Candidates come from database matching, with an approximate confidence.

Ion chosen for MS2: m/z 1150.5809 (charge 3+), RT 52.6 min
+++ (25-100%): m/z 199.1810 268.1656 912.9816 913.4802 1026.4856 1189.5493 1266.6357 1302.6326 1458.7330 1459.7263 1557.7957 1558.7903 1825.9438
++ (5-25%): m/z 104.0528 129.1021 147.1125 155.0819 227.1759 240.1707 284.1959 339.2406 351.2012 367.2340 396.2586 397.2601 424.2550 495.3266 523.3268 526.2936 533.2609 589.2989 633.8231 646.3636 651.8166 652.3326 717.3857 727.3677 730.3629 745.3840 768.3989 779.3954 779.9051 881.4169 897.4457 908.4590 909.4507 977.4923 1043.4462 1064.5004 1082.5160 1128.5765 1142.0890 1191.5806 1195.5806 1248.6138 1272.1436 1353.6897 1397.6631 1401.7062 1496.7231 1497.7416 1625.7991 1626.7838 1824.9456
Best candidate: LLGEGGFAYSSLAMVEPGIVGVLYEENQEHIK
Confidence in the match: 99%
PTMs: none | Molecular formula: C156H241N37O49S | Precursor error: -0.5 ppm | Intensity explained: 78% | Bonds covered: 21 of 31 | Protein's organism: Akkermansia muciniphila | Stretches of unproven order: E4-A8, P17-I19, N27-Q28, H30-I31
What each peak is: imm(M) at 104.0528 | y1-H2O at 129.1021 | y1 at 147.1125 | internal-PG at 155.0819 | a2 at 199.1810 | b2 at 227.1759 | internal-PGI at 268.1656 | b3 at 284.1959 | internal-PGIV at 367.2340 | y3 at 397.2601 | internal-PGIVG at 424.2550 | internal-PGIVGV at 523.3268 | y4 at 526.2936 | y10++ at 651.8166 | b8-H2O at 727.3677 | b8 at 745.3840 | y6 at 768.3989 | y13++ at 779.3954 | y7 at 897.4457 | b9 at 908.4590 | y16++ at 912.9816 | y16++ 13C at 913.4802 | y17++ at 977.4923 | y8 at 1026.4856 | b11-H2O at 1064.5004 | b11 at 1082.5160 | y9 at 1189.5493 | b12 at 1195.5806 | b13-H2O at 1248.6138 | b13 at 1266.6357 | y10 at 1302.6326 | b14 at 1397.6631 | y11 at 1401.7062 | y12 at 1458.7330 | y12 13C at 1459.7263 | b15 at 1496.7231 | y13 at 1557.7957 | y13 13C at 1558.7903 | b16 at 1625.7991 | y16 at 1824.9456 | y16 13C at 1825.9438

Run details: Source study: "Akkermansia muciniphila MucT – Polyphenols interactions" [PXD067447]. organism=Akkermansia muciniphila ATCC BAA-835. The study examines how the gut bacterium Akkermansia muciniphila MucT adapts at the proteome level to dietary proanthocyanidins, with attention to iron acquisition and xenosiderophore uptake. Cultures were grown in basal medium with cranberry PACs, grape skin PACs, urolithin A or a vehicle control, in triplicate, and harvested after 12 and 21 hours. Sample details: strain: MucT (ATCC BAA-835); material: cells; medium: basal medium; treatment: vehicle control; time: 21 h. The protein sample was treated with trypsin for digestion. Spectra were acquired by HCD fragmentation; the instrument was Orbitrap Exploris 480.